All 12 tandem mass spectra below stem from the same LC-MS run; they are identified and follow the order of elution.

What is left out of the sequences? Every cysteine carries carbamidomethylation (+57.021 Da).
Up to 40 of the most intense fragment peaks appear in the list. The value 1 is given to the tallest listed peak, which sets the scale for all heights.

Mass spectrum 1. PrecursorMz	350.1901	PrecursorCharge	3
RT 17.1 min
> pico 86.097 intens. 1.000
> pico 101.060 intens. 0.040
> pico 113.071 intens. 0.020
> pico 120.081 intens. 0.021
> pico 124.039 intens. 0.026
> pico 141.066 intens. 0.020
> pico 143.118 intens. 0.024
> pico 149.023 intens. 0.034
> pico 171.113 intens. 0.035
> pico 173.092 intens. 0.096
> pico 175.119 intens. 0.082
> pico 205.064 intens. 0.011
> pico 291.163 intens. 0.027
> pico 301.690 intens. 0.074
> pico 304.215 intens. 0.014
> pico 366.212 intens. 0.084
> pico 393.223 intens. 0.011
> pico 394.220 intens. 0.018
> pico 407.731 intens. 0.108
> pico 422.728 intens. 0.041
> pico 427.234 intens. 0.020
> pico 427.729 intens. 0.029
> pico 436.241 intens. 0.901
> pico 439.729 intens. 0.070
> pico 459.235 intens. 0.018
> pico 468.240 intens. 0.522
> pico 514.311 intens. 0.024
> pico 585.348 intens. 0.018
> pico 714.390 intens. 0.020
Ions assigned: 86.097 [imm. L/I], 436.241 [y8-CH4SO++], 468.240 [y8++], 407.731 [y7-CH4SO++], 366.212 [y6++], 175.119 [y1+], 301.690 [y5++], 439.729 [y7++], 171.113 [b2+], 143.118 [a2+], 514.311 [y4-NH3+], 714.390 [y6-NH3+], 585.348 [y5-NH3+], 459.235 [y8-H2O++], 205.064 [int GM(ox)]
Best hit: IGM(ox)EASLRR
Chance of being right: 99%
Alternative assignments: n/a
Error: -1.0 ppm

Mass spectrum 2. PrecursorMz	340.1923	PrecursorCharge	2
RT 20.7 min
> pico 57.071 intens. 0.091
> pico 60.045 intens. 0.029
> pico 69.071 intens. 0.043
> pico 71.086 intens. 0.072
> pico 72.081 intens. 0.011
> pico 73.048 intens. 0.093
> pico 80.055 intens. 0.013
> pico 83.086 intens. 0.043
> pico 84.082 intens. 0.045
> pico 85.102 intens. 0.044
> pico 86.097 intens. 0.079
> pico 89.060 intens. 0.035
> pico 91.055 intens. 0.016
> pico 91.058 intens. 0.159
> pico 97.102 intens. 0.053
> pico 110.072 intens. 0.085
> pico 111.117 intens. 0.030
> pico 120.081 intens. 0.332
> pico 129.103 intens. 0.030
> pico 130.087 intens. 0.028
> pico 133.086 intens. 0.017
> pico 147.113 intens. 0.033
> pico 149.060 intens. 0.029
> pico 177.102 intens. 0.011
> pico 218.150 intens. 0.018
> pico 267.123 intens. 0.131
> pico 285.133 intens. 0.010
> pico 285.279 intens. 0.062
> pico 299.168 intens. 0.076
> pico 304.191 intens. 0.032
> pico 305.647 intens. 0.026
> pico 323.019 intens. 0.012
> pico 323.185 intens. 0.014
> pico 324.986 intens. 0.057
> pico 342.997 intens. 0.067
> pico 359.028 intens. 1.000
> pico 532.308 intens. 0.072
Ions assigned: 120.081 [imm. F], 86.097 [imm. L/I], 532.308 [y6+], 84.082 [imm. K-NH3], 147.113 [y1+], 129.103 [y1-H2O+], 60.045 [imm. S], 130.087 [y1-NH3+], 218.150 [y2+], 177.102 [a2+]
Best hit: FGGSLAK
Chance of being right: 90%
Alternative assignments: n/a
Error: -0.0 ppm

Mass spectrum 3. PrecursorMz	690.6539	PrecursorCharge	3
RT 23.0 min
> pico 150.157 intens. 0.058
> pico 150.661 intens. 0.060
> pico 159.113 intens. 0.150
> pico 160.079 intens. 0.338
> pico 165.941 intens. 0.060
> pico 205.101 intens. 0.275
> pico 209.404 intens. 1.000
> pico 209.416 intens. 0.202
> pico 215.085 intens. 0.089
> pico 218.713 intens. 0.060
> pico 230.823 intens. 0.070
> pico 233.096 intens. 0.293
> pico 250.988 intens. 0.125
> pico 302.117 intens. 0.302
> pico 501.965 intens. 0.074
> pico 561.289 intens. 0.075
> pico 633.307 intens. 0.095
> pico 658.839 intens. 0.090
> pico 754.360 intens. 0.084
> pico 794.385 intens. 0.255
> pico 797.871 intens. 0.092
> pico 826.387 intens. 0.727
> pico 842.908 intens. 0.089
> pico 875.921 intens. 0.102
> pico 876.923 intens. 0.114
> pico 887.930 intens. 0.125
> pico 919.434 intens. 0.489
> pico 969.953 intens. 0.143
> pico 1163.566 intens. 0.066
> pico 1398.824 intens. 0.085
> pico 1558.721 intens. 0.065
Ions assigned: 826.387 [y15++], 919.434 [y17++], 302.117 [b3-H2O+], 233.096 [b2+], 205.101 [a2+], 794.385 [y15-CH4SO++], 969.953 [y18++], 875.921 [y16++], 797.871 [y14++], 215.085 [b2-H2O+], 754.360 [y13++], 1163.566 [y10+]
Best hit: MTSVGSQDTTGPM(ox)TRDELK
Chance of being right: 90%
Alternative assignments: n/a
Error: -0.3 ppm

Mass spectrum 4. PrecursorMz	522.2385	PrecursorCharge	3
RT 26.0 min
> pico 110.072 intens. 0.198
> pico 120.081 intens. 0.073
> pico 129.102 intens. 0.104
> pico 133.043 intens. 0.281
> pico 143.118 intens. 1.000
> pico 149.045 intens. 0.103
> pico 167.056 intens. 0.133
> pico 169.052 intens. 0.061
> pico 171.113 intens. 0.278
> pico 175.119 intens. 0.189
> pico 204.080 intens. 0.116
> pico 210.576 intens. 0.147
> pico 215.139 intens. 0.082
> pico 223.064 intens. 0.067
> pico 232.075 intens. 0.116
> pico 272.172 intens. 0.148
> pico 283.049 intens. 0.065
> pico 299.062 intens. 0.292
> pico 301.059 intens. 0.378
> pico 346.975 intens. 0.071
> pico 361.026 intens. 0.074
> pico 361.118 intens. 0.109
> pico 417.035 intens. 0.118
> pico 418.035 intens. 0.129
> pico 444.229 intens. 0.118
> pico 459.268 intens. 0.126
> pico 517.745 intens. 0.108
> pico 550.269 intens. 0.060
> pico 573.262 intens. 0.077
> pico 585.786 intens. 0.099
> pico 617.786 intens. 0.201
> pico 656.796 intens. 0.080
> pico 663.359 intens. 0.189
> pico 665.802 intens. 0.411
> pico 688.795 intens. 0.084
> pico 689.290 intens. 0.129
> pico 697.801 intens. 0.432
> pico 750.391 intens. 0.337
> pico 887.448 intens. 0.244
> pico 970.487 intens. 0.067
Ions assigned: 143.118 [a2+], 697.801 [y12++], 665.802 [y12-CH4SO++], 750.391 [y7+], 133.043 [imm. C(cam)], 171.113 [b2+], 887.448 [y8+], 617.786 [y11++], 110.072 [imm. H], 175.119 [y1+], 663.359 [y6+], 689.290 [y12-NH3++], 459.268 [y4+], 444.229 [y8++], 232.075 [int CA], 204.080 [int CA-CO], 361.118 [int CAE], 517.745 [y9++], 585.786 [y11-CH4SO++], 688.795 [y12-H2O++], 573.262 [y10-H2O++], 120.081 [imm. F], 970.487 [y9-CH4SO+]
Best hit: AVCAEM(ox)HSGFGNLR
Chance of being right: 99%
Alternative assignments: n/a
Error: +0.9 ppm

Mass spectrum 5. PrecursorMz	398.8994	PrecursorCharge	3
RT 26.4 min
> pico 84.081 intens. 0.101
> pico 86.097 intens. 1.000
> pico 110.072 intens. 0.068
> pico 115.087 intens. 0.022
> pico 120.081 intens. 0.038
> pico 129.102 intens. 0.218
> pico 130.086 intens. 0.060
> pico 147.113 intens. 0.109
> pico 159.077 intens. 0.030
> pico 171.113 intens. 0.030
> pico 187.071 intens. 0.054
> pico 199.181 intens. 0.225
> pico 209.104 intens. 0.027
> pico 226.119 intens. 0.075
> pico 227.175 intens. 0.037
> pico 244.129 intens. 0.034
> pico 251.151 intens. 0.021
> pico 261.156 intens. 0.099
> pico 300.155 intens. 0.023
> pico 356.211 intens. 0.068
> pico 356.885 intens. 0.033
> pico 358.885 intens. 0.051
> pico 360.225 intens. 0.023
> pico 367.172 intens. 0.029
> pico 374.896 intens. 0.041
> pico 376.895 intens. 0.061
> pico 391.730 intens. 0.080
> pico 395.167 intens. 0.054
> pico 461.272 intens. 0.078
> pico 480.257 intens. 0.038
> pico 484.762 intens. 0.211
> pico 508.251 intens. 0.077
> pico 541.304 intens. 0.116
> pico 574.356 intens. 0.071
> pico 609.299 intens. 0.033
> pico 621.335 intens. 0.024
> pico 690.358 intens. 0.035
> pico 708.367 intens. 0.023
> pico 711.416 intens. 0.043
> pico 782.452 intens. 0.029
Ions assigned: 86.097 [imm. L/I], 199.181 [a2+], 129.102 [y1-H2O+], 484.762 [y9++], 541.304 [y10++], 147.113 [y1+], 84.081 [imm. K-NH3], 261.156 [y2+], 391.730 [y7++], 461.272 [y4+], 574.356 [y5+], 356.211 [y6++], 110.072 [imm. H], 130.086 [y1-NH3+], 395.167 [int GEAH], 187.071 [int GE], 711.416 [y6+], 227.175 [b2+], 244.129 [y2-NH3+], 171.113 [int LG], 159.077 [int GE-CO], 782.452 [y7+], 209.104 [int AH], 621.335 [b6+], 300.155 [int LGE], 360.225 [y3+], 251.151 [int HI]
Best hit: ILGEAHITVNK
Chance of being right: 99%
Alternative assignments: n/a
Error: -0.4 ppm

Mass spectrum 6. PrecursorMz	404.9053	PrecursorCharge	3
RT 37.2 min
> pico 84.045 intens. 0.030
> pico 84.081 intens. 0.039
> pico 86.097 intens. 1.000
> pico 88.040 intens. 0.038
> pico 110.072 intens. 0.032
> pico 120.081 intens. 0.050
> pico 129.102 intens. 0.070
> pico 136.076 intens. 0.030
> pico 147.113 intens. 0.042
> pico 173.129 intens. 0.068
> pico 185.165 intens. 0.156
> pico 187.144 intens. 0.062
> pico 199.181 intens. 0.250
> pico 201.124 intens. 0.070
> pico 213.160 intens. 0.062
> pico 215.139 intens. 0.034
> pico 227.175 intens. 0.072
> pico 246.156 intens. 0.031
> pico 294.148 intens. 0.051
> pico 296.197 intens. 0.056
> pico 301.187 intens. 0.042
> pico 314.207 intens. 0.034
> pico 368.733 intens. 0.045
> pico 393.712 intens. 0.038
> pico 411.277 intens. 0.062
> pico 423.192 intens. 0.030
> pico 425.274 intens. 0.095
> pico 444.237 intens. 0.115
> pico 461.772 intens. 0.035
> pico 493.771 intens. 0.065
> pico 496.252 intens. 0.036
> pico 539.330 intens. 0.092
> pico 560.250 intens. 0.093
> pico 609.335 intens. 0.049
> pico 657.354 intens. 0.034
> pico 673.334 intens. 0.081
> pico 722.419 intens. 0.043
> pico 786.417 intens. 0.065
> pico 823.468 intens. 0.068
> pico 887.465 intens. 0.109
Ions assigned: 86.097 [imm. L/I], 199.181 [a2+], 185.165 [int LV-CO], 444.237 [y7++], 887.465 [y7+], 560.250 [y4+], 673.334 [y5+], 227.175 [b2+], 129.102 [y1-H2O+], 201.124 [int VT], 823.468 [y7-CH4SO+], 173.129 [int VT-CO], 493.771 [y8++], 786.417 [y6+], 187.144 [int TL-CO], 213.160 [int LV], 296.197 [int LVT-H2O], 294.148 [y2+], 609.335 [y5-CH4SO+], 722.419 [y6-CH4SO+], 147.113 [y1+], 84.081 [imm. K-NH3], 393.712 [y6++], 496.252 [y4-CH4SO+], 461.772 [y8-CH4SO++], 215.139 [int TL], 314.207 [int LVT], 110.072 [imm. H], 84.045 [imm. E-H2O], 423.192 [y3+]
Best hit: ILVTLLHEM(ox)K
Chance of being right: 99%
Alternative assignments: n/a
Error: -0.6 ppm

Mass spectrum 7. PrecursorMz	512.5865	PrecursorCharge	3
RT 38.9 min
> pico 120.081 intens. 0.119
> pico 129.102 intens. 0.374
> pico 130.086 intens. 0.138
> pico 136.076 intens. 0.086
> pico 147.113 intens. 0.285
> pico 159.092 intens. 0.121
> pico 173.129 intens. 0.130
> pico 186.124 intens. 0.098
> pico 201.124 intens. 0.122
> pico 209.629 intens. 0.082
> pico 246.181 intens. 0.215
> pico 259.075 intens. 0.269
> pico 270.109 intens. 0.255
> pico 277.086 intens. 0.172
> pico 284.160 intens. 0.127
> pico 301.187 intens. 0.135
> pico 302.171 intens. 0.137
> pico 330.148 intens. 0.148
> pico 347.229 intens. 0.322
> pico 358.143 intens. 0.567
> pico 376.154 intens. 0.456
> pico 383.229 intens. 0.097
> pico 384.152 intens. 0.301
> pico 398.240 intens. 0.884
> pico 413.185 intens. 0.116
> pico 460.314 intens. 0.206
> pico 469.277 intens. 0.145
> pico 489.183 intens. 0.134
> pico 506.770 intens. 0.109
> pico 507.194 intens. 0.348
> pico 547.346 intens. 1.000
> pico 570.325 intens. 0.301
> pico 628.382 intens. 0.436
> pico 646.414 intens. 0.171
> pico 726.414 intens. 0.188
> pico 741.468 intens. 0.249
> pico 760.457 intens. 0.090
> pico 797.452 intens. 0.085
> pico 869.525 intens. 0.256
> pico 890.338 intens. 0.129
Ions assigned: 547.346 [y5+], 358.143 [b3-H2O+], 376.154 [b3+], 129.102 [y1-H2O+], 507.194 [b4+], 347.229 [y3+], 384.152 [int PGDN], 147.113 [y1+], 259.075 [b2-H2O+], 270.109 [int PGD], 246.181 [y2+], 460.314 [y4+], 277.086 [b2+], 646.414 [y6+], 130.086 [y1-NH3+], 302.171 [int SIT], 489.183 [b4-H2O+], 173.129 [int SI-CO], 890.338 [b8+], 284.160 [int SIT-H2O], 201.124 [int SI], 506.770 [y10-NH3++], 760.457 [y7+]
Best hit: EM(ox)VMPGDNVSITVK
Chance of being right: 99%
Alternative assignments: n/a
Error: +0.4 ppm
Looks chimeric with: KPVVGFIAGVTAPPGK, charge 3, m/z 513.31; its peaks: 301.187 [y3+], 398.240 [y4+], 469.277 [y5+], 570.325 [y6+], 628.382 [b6+], 726.414 [y8+], 741.468 [b7+], 797.452 [y9+], 869.525 [b9+]

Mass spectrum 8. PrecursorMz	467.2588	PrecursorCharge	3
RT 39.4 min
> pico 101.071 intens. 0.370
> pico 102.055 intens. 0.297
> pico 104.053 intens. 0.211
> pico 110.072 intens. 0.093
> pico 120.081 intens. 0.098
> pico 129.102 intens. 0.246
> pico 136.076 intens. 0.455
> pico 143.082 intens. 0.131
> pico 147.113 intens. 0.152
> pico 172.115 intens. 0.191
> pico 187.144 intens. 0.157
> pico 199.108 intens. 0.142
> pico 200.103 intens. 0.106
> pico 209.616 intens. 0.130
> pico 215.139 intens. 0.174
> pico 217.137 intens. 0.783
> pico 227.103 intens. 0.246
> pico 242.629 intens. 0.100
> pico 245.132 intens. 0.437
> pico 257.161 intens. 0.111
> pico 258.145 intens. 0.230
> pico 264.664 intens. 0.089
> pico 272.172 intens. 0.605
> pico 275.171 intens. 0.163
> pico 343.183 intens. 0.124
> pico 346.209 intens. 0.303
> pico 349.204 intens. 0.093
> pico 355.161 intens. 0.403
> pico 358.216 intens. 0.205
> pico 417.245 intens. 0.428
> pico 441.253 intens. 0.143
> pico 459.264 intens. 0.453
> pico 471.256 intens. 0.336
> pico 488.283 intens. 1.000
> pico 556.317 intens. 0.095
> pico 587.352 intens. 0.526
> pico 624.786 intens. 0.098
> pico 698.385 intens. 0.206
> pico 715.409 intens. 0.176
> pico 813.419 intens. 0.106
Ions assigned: 488.283 [y5+], 217.137 [a2+], 587.352 [y6+], 459.264 [b4+], 245.132 [b2+], 417.245 [y4+], 355.161 [int PEQ], 101.071 [imm. Q], 471.256 [y9++], 346.209 [y3+], 102.055 [imm. E], 129.102 [y1-H2O+], 227.103 [int PE], 258.145 [y2-NH3+], 104.053 [imm. M], 698.385 [y7-NH3+], 358.216 [b3+], 715.409 [y7+], 215.139 [int LT], 275.171 [y2+], 187.144 [int LT-CO], 147.113 [y1+], 441.253 [b4-H2O+], 199.108 [int TP], 143.082 [int AA], 257.161 [y2-H2O+], 813.419 [b7+], 200.103 [int AQ], 556.317 [b5+]
Best hit: MILTPEQVAAAQK
Chance of being right: 99%
Alternative assignments: n/a
Error: +0.3 ppm

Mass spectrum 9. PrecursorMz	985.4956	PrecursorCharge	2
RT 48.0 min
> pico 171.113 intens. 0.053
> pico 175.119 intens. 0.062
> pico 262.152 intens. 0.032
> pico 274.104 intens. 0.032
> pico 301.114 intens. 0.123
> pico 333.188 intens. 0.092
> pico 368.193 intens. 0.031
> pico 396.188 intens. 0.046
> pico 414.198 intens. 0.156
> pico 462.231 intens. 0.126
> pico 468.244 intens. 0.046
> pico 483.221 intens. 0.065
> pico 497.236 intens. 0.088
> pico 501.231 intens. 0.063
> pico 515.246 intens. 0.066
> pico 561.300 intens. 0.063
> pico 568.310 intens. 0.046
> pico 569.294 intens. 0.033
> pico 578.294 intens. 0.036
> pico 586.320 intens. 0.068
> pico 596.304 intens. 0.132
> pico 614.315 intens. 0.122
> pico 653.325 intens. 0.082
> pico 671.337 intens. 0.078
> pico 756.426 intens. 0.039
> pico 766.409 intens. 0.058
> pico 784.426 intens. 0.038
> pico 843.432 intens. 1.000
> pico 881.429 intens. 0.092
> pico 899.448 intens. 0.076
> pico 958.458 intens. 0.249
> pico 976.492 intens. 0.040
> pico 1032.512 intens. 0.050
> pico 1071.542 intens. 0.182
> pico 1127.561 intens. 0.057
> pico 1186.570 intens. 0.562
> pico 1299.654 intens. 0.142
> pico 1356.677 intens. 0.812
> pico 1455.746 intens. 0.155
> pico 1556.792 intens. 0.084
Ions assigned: 843.432 [y8+], 1356.677 [y13+], 1186.570 [y11+], 958.458 [y9+], 1071.542 [y10+], 414.198 [b5+], 1455.746 [y14+], 1299.654 [y12+], 596.304 [b7-H2O+], 462.231 [y4+], 301.114 [int GAGD], 614.315 [b7+], 881.429 [b10-H2O+], 333.188 [y3+], 497.236 [b6-H2O+], 1556.792 [y15+], 653.325 [b8-H2O+], 671.337 [b8+], 899.448 [b10+], 586.320 [a7+], 515.246 [b6+], 561.300 [y5+], 175.119 [y1+], 766.409 [b9-H2O+], 1127.561 [b12+], 171.113 [b2+], 396.188 [b5-H2O+], 976.492 [parent-H2O++], 756.426 [a9+], 784.426 [b9+], 274.104 [int GDT], 262.152 [y2+]
Best hit: LGAGDTVGIDIDPNAVEASR
Chance of being right: 99%
Alternative assignments: n/a
Error: +0.7 ppm

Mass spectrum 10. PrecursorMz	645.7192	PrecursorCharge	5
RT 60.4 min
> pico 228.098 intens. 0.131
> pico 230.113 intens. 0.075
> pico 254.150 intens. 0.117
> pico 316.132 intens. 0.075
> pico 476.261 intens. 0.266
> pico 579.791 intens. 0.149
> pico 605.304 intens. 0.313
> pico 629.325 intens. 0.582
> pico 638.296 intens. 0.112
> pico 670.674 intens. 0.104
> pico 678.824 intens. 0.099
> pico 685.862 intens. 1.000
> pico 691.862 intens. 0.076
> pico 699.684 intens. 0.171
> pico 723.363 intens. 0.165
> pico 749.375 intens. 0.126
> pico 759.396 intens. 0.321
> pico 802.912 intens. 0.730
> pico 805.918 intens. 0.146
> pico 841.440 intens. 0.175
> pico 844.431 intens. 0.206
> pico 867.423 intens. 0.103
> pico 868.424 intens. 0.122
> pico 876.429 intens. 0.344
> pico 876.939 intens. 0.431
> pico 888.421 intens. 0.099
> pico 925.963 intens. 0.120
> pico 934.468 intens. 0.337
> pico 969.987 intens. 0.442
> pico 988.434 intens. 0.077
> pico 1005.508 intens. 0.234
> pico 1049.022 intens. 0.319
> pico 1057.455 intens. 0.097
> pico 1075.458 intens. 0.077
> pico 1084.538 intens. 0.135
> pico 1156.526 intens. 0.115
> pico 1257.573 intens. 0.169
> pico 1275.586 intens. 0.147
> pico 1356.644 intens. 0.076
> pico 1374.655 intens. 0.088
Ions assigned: 685.862 [y12++], 802.912 [y14++], 629.325 [y11++], 876.939 [y15++ 13C], 876.429 [y15++], 759.396 [y13++], 605.304 [y5+], 476.261 [y4+], 844.431 [y15-CH4SO++], 1257.573 [b12-H2O+], 579.791 [y10++], 1275.586 [b12+], 925.963 [y16++], 254.150 [b3-H2O+], 638.296 [b12++], 867.423 [y15-H2O++], 678.824 [b13-H2O++], 888.421 [y8+], 1374.655 [b13+], 1356.644 [b13-H2O+]
Best hit: VTAFDSTHTVESVVM(ox)SFIVNRPADEPGFR
Chance of being right: 90%
Alternative assignments: n/a
Error: -0.4 ppm

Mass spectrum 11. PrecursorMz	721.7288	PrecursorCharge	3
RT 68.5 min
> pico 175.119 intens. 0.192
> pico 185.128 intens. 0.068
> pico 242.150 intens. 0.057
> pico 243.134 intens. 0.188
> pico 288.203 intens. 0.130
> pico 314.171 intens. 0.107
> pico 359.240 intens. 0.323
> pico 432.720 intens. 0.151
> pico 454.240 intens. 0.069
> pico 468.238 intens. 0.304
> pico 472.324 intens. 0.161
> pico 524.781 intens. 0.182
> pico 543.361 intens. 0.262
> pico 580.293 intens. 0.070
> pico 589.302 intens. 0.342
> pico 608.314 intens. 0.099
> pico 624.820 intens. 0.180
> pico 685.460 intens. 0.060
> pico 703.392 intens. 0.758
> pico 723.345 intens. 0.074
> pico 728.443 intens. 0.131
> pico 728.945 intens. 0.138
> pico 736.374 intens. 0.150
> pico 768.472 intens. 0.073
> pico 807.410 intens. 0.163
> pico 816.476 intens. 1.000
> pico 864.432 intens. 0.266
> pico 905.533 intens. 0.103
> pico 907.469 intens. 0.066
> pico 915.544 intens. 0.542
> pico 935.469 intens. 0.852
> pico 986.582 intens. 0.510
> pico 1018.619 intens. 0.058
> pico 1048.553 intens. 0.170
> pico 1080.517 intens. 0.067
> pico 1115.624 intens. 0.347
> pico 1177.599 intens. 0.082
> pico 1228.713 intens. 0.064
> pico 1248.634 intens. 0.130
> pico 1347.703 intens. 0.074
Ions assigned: 816.476 [y7+], 935.469 [b12+], 703.392 [y6+], 915.544 [y8+], 986.582 [y9+], 1115.624 [y10+], 589.302 [b14++], 359.240 [y3+], 468.238 [b12++], 864.432 [b11+], 543.361 [y5+], 175.119 [y1+], 243.134 [int LE], 524.781 [b13++], 624.820 [b15++], 1048.553 [b13+], 807.410 [b10+], 472.324 [y4+], 432.720 [b11++], 736.374 [b9+], 1248.634 [b15+], 288.203 [y2+], 314.171 [int ALE], 608.314 [b7+], 1177.599 [b14+], 1347.703 [b16+], 580.293 [b14-H2O++], 185.128 [int AL], 907.469 [a12+], 1228.713 [y11+], 242.150 [int ALG]
Best hit: GATGHALGAAGALEAVICALALR
Chance of being right: 99%
Alternative assignments: n/a
Error: +0.7 ppm

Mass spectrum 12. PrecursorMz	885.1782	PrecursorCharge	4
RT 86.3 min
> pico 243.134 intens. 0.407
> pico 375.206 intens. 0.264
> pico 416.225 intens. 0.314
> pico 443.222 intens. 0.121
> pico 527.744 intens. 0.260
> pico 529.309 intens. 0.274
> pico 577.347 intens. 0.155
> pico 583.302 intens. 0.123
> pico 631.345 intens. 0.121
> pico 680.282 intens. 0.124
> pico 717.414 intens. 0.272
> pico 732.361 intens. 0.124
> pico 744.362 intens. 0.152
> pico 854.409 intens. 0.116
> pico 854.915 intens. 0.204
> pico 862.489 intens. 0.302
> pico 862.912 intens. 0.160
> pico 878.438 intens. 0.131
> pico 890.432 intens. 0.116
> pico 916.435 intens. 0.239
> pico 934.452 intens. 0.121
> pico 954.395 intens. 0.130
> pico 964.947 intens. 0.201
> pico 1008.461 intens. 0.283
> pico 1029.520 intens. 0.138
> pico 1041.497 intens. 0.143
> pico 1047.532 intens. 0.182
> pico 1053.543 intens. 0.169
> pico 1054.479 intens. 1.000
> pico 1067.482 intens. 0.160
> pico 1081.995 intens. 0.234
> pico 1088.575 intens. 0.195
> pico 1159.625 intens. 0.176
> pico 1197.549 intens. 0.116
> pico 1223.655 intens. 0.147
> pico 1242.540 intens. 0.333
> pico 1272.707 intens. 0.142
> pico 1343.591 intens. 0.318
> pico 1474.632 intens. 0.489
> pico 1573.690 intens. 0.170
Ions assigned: 1054.479 [y10+], 1474.632 [y14+], 243.134 [b2+], 1242.540 [y12+], 1343.591 [y13+], 1008.461 [y20++], 375.206 [y3+], 527.744 [y10++], 916.435 [b8-H2O+], 1081.995 [y21++], 964.947 [y19++], 1047.532 [b9+], 1573.690 [y15+], 1029.520 [b9-H2O+], 583.302 [y5+], 631.345 [b5+], 934.452 [b8+]
Best hit: IELQFSESLVTQFSGANLVMTGMPGMADHAPMK
Chance of being right: 90%
Alternative assignments: n/a
Error: +0.7 ppm

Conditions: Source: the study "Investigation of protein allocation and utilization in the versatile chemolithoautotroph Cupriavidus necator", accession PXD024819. Source species: Cupriavidus necator H16. Conditions of this sample: strain: H16 (DSM 428); genome: GCA_000009285.2; material: whole cells; setting: chemostat steady state; medium: minimal medium, ammonium limitation (fructose carbon source); dilution rate: 0.20 per hour. The enzyme used for digestion was trypsin. The fragmentation method was HCD, and the measurements were made on Q Exactive HF.